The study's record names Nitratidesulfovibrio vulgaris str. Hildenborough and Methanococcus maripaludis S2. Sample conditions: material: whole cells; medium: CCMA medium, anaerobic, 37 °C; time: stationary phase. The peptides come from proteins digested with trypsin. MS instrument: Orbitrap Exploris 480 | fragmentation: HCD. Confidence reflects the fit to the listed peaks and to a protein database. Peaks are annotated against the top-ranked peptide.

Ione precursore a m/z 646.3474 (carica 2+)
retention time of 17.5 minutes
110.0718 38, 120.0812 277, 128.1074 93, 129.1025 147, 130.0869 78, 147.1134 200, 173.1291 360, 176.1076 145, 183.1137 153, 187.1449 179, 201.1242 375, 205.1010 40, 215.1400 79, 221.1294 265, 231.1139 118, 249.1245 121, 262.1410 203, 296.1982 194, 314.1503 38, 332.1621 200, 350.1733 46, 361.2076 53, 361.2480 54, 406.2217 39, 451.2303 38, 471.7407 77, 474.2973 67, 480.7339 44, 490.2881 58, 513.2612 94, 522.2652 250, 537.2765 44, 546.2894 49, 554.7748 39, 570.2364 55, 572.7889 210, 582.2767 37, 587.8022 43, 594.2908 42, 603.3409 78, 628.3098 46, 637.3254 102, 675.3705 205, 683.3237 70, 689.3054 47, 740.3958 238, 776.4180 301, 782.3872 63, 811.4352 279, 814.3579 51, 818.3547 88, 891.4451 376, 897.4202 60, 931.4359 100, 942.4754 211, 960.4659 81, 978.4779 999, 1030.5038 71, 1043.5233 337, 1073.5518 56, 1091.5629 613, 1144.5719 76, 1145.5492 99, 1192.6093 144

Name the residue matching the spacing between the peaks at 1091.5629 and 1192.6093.
The gap amounts to 101.0464; the matching residue is threonine (T) at residue mass 101.0477.

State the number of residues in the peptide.
The peptide is 12 residues long.

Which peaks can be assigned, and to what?
147.1134,y1
361.2480,y3
490.2881,y4
675.3705,y6
776.4180,y7
891.4451,y8
978.4779,y9
1091.5629,y10
546.2894,y10^2
1192.6093,y11
201.1242,b2
931.4359,b9
129.1025,y1-H2O
130.0869,y1-NH3
960.4659,y9-H2O
480.7339,y9-H2O^2
1073.5518,y10-H2O
537.2765,y10-H2O^2
587.8022,y11-H2O^2
183.1137,b2-H2O
296.1982,b3-H2O
173.1291,a2
187.1449,internal TL-CO
215.1400,internal TL

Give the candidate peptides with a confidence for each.
VTLSDTGQETLK
Assignment confidence: 99%
Further peaks fit a co-eluting peptide: FTTMAHEIVDK/2 at m/z 646.32, with b2 249.1245, y2 262.1410, b3 350.1733, y3 361.2076, y4 474.2973, y5 603.3409, b6 689.3054, y6 740.3958, y7 811.4352, b7 818.3547, y8 942.4754, b9 1030.5038, y9 1043.5233, y10 1144.5719